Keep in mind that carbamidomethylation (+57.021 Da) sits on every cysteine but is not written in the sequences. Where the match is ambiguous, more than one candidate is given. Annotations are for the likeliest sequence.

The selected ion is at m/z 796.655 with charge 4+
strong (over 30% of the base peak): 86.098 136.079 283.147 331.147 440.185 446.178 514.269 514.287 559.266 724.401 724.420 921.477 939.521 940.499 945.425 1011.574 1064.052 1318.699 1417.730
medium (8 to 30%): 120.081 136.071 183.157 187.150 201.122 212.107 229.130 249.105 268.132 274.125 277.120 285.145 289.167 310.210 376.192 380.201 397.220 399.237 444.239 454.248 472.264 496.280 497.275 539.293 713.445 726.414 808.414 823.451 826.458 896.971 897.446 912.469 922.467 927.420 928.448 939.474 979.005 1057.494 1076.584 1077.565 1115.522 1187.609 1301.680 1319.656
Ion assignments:
mz,ion
289.17,y3
514.27,y5
724.40,y7
1417.73,y13
896.97,y16++
274.13,b2
331.15,b3
945.43,b9
1115.52,b11
921.48,y9-H2O
922.47,y9-NH3
1187.61,y11-NH3
927.42,b9-H2O
86.10,immonium L/I
120.08,immonium F
Assignment: ICGLDPTSTLGIYFEVVNQHNTPIPQGGR
Certainty: 0.90
PTMs: only the fixed ones | Chemical formula: C140H219N39O44S | Monoisotopic mass: 3182.5819 Da | Share of listed intensity explained: 30% | Backbone bonds with an ion: 9 of 28 | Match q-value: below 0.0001 | Source protein: Protein transport protein Sec23B (SEC23B, Q15437) | Position in protein: 450-478 | Protein's organism: Homo sapiens | Order taken from the database: I1-C2, L4-T9, L10-G11, I12-Y13, F14-V16, V17-T22, P23-I24, P25-Q26, G27-R29

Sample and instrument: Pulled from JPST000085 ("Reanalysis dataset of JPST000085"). Sampled organism(s): Homo sapiens. Sample conditions: strain: 585A1 induced pluripotent stem cell line; material: cells. Protein cleavage by trypsin. MS instrument: TripleTOF 5600.